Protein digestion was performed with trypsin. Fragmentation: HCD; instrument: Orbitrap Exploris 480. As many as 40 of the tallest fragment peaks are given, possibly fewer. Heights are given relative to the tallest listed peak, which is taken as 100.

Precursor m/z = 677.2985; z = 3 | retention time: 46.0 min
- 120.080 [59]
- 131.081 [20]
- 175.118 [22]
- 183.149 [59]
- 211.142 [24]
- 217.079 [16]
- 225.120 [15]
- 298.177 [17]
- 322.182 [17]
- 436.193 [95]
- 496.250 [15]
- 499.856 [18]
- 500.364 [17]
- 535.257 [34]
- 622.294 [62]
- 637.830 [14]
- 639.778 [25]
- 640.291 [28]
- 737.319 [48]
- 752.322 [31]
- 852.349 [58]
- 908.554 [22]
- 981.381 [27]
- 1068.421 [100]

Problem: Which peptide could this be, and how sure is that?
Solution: FGMESLSPISEDDSVTC[Carbamidomethyl]R - 99%

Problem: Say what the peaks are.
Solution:
175.118  y1 +R
436.193  y3 +TC[Carbamidomethyl]
535.257  y4 +V
622.294  y5 +S
737.319  y6 +D
852.349  y7 +D
981.381  y8 +E
1068.421  y9 +S
639.778  y11++ +PI
752.322  b7
183.149  internal PI-CO
211.142  internal PI
217.079  internal ES
120.080  immonium F

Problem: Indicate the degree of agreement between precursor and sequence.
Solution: The calculated m/z comes out at 677.2996, for an error of -1.6 ppm.

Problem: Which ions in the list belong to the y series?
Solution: y1, y3, y4, y5, y6, y7, y8, y9 and y11.